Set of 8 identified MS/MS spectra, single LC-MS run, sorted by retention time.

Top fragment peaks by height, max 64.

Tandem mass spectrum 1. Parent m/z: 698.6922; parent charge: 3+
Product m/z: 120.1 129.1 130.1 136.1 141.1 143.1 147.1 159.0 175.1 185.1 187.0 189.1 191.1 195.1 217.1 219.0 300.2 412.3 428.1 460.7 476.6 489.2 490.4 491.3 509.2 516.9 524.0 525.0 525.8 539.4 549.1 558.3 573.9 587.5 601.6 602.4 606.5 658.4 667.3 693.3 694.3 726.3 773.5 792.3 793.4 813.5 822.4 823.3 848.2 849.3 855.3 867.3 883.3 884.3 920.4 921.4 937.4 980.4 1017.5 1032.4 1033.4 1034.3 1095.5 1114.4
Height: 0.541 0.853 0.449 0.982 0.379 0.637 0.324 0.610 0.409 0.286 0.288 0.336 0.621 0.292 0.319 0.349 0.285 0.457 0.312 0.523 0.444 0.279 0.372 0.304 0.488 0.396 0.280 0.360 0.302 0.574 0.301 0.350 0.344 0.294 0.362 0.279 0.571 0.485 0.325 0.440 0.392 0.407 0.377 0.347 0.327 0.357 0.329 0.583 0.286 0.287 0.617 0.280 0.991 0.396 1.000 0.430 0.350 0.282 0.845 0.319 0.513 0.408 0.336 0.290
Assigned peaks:
| m/z | ion |
|---|---|
| 175.1 | y1 +R |
| 726.3 | y6 |
| 823.3 | y7 +P |
| 920.4 | y8 +P |
| 1017.5 | y9 +P |
| 509.2 | y9++ |
| 1114.4 | y10 +P |
| 558.3 | y10++ |
| 606.5 | y11++ +P |
| 883.3 | b7 |
| 980.4 | b8 +P |
| 539.4 | b9++ +P |
| 587.5 | b10++ +P |
| 120.1 | F immonium |
| 136.1 | Y immonium |
| 884.3 | b7 iso1 |
| 921.4 | y8 iso1 |
Hits:
* MYGRDPYPPPPPPPPFLR (prob. 90%)
PTMs: none; Formula: C101H144N24O23S; Precursor mass error: -0.4 ppm; Explained intensity: 34%; Residues the ladder does not order: M1-Y7, P13-L17

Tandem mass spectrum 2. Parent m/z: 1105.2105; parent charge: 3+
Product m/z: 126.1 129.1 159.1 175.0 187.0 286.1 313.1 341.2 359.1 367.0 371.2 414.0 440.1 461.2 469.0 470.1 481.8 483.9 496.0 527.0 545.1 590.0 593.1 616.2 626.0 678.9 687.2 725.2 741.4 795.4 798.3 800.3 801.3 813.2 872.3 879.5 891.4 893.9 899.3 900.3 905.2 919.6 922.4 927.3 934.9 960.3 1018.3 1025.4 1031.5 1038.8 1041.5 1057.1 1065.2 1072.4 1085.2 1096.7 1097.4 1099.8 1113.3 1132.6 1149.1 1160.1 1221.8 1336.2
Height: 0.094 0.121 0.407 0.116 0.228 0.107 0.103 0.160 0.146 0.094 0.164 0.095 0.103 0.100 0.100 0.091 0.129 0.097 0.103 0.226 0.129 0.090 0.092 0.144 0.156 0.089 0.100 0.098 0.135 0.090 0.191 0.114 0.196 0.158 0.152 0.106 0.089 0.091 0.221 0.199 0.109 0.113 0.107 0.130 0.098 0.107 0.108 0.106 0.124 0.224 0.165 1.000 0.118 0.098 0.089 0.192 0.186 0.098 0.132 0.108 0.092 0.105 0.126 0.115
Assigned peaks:
| m/z | ion |
|---|---|
| 175.0 | y1 +R |
| 371.2 | y3 +PV |
| 741.4 | y7 |
| 798.3 | y8 +G |
| 899.3 | y9 +T |
| 934.9 | y19++ |
| 1221.8 | y24++ |
| 187.0 | b2 +SV |
| 359.1 | b4 +GD |
| 545.1 | b6 +GE |
| 872.3 | b9 +VVE |
| 725.2 | b8-H2O |
| 1057.1 | b21-H2O++ |
| 159.1 | a2 |
Hits:
* SVGDGEVVEFDVVIGEKGNEAANVTGPSGEPVR (prob. 90%)
PTMs: none; Formula: C141H225N39O53; Precursor mass error: -0.4 ppm; Explained intensity: 35%; Residues the ladder does not order: S1-V2, G3-D4, G5-E6, V7-E9, F10-I14, G15-V24, P27-E30, P31-V32

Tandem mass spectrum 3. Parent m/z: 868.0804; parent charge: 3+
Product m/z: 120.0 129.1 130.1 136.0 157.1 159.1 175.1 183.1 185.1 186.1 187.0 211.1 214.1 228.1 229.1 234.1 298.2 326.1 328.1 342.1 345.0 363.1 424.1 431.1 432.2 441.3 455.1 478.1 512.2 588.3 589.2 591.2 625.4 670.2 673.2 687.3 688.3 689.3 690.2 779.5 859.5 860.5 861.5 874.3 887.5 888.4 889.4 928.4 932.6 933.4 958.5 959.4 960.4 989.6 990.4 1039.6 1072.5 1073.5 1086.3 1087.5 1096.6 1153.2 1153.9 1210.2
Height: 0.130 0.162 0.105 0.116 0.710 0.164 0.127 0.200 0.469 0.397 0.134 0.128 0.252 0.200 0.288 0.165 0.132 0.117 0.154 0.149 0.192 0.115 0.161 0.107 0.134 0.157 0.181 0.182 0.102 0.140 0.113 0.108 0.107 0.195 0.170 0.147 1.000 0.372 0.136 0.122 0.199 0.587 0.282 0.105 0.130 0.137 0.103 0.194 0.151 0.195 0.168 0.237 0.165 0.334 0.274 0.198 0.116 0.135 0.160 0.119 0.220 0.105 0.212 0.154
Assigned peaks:
| m/z | ion |
|---|---|
| 234.1 | y2 +SK |
| 363.1 | y3 +E |
| 478.1 | y4 +D |
| 591.2 | y5 +L |
| 688.3 | y6 +P |
| 874.3 | y7 +W |
| 779.5 | y13++ |
| 859.5 | y14++ +C(+57.02) |
| 989.6 | y16++ +LF |
| 1153.2 | y19++ +NNV |
| 185.1 | b2 +AI |
| 298.2 | b3 +I |
| 625.4 | b6 +NNV |
| 129.1 | y1-H2O |
| 670.2 | y6-H2O |
| 157.1 | a2 |
| 345.0 | y3-H2O or y6++ |
| 120.0 | F immonium |
| 159.1 | W immonium |
| 689.3 | y6 iso1 |
Hits:
* AIINNVLFC(+57.02)HQEDSSWPLDESK (prob. 99%)
PTMs: carbamidomethylation on C9; Formula: C114H172N30O38S; Precursor mass error: +0.9 ppm; Explained intensity: 39%; Residues the ladder does not order: A1-I2, N4-V6, L7-F8, H10-S15, S21-K22

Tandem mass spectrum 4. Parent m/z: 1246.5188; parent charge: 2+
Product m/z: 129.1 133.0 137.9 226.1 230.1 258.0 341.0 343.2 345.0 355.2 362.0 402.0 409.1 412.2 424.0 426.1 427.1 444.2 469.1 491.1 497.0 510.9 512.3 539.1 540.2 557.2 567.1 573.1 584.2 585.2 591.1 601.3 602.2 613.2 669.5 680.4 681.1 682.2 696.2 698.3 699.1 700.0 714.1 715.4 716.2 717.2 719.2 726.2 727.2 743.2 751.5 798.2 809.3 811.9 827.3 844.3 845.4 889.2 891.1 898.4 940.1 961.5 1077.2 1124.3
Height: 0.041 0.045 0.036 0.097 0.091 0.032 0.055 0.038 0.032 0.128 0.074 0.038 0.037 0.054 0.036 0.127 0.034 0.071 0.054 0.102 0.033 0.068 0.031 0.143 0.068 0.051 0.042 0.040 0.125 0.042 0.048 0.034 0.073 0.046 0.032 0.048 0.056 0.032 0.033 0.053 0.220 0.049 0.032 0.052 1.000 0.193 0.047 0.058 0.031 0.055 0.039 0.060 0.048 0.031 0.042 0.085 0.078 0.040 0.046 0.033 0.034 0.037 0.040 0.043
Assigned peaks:
| m/z | ion |
|---|---|
| 133.0 | y1 +N |
| 362.0 | y4 +GGD |
| 491.1 | y5 +E |
| 716.2 | y7 +PQ |
| 230.1 | b2 +DN |
| 343.2 | b3 +L |
| 444.2 | b4 +T |
| 557.2 | b5 +L |
| 743.2 | b6 +W |
| 844.3 | b7 +T |
| 345.0 | y4-NH3 |
| 602.2 | y6-NH3 |
| 699.1 | y7-NH3 |
| 426.1 | b4-H2O |
| 539.1 | b5-H2O |
| 726.2 | b6-NH3 |
| 715.4 | a6 |
| 700.0 | y7-NH3 iso1 |
| 717.2 | y7 iso1 |
| 727.2 | b6-NH3 iso1 |
Hits:
* DNLTLWTSDTQGDEAEPQEGGDN (prob. 99%)
PTMs: none; Formula: C101H150N28O46; Precursor mass error: -1.1 ppm; Explained intensity: 55%; Residues the ladder does not order: D1-N2, S8-E16, P17-Q18, G20-D22

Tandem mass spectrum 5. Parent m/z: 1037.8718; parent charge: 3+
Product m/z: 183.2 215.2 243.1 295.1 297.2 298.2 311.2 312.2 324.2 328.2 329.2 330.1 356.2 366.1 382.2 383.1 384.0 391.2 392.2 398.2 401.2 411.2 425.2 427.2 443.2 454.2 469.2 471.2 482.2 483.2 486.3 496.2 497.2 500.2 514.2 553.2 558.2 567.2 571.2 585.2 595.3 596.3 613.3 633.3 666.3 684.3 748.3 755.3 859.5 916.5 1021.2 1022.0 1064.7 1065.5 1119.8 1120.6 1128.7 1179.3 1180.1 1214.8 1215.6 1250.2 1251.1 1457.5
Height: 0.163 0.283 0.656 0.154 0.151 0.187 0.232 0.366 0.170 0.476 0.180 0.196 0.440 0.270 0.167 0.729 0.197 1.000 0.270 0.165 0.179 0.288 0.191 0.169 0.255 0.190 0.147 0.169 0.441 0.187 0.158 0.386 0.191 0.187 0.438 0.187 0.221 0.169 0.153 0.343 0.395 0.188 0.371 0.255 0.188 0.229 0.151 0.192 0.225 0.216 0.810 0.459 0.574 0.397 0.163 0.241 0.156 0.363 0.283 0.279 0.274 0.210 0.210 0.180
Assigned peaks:
| m/z | ion |
|---|---|
| 391.2 | y3 +PFK |
| 633.3 | y5 +LE |
| 748.3 | y6 +D |
| 1457.5 | y13 |
| 859.5 | y15++ +FI |
| 916.5 | y16++ +I |
| 1021.2 | y18++ +PI |
| 1064.7 | y19++ +S |
| 1128.7 | y20++ +Q |
| 1179.3 | y21++ +T |
| 1214.8 | y22++ +A |
| 1250.2 | y23++ +A |
| 243.1 | b4 |
| 356.2 | b5 +L |
| 443.2 | b6 +S |
| 514.2 | b7 +A |
| 613.3 | b8 +V |
| 684.3 | b9 +A |
| 755.3 | b10 +A |
| 1119.8 | y20-H2O++ |
| 425.2 | b6-H2O |
| 496.2 | b7-H2O |
| 595.3 | b8-H2O |
| 666.3 | b9-H2O |
| 328.2 | a5 |
| 486.3 | a7 |
| 392.2 | y3 iso1 |
| 596.3 | b8-H2O iso1 |
Hits:
* GGGALSAVAATQSPIIFIGTGEHIDDLEPFK (prob. 99%)
PTMs: none; Formula: C140H219N35O45; Precursor mass error: +0.4 ppm; Explained intensity: 52%; Residues the ladder does not order: G1-A4, P14-I15, F17-I18, G19-D25, L27-E28, P29-K31

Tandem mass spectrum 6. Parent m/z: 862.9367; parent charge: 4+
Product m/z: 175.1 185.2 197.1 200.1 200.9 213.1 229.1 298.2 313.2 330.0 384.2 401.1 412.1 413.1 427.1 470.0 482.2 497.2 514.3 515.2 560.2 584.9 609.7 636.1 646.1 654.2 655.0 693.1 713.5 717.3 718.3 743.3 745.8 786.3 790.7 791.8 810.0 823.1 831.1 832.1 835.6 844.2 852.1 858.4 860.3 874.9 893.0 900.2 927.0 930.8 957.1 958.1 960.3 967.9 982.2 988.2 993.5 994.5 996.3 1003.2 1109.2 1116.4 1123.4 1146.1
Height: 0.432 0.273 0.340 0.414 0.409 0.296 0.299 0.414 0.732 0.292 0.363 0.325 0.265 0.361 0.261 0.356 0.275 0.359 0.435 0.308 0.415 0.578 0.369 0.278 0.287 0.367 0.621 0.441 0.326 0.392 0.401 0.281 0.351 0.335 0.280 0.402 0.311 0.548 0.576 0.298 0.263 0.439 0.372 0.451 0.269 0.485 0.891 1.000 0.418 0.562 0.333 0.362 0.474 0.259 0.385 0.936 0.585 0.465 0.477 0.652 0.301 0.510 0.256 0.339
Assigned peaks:
| m/z | ion |
|---|---|
| 175.1 | y1 +R |
| 482.2 | y3 +C(+57.02)F |
| 1116.4 | y9 |
| 200.1 | b2 +AQ |
| 313.2 | b3 +I |
| 412.1 | b4 +V |
| 993.5 | b11 |
| 967.9 | b20++ |
| 1003.2 | b21++ +A |
| 858.4 | p-H2O++++ |
| 994.5 | b11 iso1 |
Hits:
* AQIVGGGAPEIEMALQLAALAQTVEGVDAYC(+57.02)FR (prob. 90%)
PTMs: carbamidomethylation on C31; Formula: C151H242N40O48S2; Precursor mass error: +0.3 ppm; Explained intensity: 19%; Residues the ladder does not order: A1-Q2, G5-I11, E12-L20, Q22-V24, E25-Y30, C31-F32

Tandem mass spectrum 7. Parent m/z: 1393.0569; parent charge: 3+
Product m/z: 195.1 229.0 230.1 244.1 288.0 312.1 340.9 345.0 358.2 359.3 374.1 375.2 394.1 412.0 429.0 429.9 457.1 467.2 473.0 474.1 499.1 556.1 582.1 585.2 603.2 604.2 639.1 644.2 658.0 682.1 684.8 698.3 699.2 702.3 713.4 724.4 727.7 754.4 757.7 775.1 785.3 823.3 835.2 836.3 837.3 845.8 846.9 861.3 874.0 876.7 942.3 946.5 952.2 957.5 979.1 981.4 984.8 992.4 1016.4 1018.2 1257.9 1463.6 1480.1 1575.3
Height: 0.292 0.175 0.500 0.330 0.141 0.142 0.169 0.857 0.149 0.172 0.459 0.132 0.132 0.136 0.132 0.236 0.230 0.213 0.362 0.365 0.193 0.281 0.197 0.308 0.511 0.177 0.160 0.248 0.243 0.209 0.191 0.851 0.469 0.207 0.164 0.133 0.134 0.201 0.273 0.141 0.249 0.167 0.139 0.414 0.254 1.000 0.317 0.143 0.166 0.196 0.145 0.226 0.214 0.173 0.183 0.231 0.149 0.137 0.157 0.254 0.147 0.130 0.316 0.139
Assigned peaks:
| m/z | ion |
|---|---|
| 288.0 | y2 +IR |
| 698.3 | y6 |
| 1016.4 | y18++ |
| 230.1 | b2 +TQ |
| 345.0 | b3 +D |
| 474.1 | b4 +E |
| 603.2 | b5 +E |
| 702.3 | b6 +V |
| 457.1 | b4-NH3 |
| 585.2 | b5-H2O |
| 604.2 | b5 iso1 |
| 699.2 | y6 iso1 |
Hits:
* TQDEEVGDGTTSVIVLAGEMLAAAEPFLQQQIHPTVIIR (prob. 90%)
PTMs: none; Formula: C183H298N48O61S; Precursor mass error: +1.8 ppm; Explained intensity: 29%; Residues the ladder does not order: T1-Q2, G7-L21, A22-H33, P34-I37, I38-R39

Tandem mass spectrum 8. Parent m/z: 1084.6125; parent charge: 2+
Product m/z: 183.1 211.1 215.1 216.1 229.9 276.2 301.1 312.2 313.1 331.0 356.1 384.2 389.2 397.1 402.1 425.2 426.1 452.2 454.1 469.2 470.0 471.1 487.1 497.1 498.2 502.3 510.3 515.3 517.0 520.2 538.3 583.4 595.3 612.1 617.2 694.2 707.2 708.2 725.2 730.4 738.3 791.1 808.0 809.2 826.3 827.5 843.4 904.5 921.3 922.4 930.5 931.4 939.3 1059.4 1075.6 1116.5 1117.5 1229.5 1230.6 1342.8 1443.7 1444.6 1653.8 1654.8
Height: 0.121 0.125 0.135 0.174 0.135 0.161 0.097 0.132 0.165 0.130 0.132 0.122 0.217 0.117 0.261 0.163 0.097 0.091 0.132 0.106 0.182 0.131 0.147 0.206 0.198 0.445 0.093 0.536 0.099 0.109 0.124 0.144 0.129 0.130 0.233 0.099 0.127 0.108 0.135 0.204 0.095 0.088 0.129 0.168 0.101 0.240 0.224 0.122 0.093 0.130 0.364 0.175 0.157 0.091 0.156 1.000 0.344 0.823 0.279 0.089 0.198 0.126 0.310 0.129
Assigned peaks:
| m/z | ion |
|---|---|
| 276.2 | y2 +TR |
| 389.2 | y3 +L |
| 502.3 | y4 +L |
| 617.2 | y5 +D |
| 730.4 | y6 +L |
| 843.4 | y7 +L |
| 930.5 | y8 +S |
| 1059.4 | y9 +E |
| 1116.5 | y10 +G |
| 1229.5 | y11 +L |
| 1342.8 | y12 +I |
| 1443.7 | y13 +T |
| 1653.8 | y15 +PI |
| 827.5 | y15++ |
| 515.3 | b5 |
| 612.1 | b6 +P |
| 725.2 | b7 +I |
| 826.3 | b8 +T |
| 939.3 | b9 +I |
| 397.1 | b4-NH3 |
| 497.1 | b5-H2O |
| 595.3 | b6-NH3 |
| 707.2 | b7-H2O |
| 809.2 | b8-NH3 |
| 921.3 | b9-H2O |
| 922.4 | b9-NH3 |
| 487.1 | a5 |
| 1075.6 | p-H2O++ |
| 931.4 | y8 iso1 |
| 1117.5 | y10 iso1 |
| 1230.6 | y11 iso1 |
| 1444.6 | y13 iso1 |
| 1654.8 | y15 iso1 |
Hits:
* LADNTPITILGESLLDLLTR (prob. 99%)
PTMs: none; Formula: C96H166N24O32; Precursor mass error: +0.2 ppm; Explained intensity: 66%; Residues the ladder does not order: L1-T5, T19-R20

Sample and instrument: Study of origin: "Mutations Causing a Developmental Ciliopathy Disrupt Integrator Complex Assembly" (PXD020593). Species in the dataset: Drosophila melanogaster and Homo sapiens. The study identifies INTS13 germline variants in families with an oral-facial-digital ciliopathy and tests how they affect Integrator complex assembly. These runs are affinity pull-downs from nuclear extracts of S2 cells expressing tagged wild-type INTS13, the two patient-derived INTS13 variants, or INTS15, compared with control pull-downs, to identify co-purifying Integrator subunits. Sample details: strain: S2. enzyme=trypsin. Spectra were acquired on Orbitrap Fusion. Fragments were measured at unit resolution, so match them within 0.5 m/z.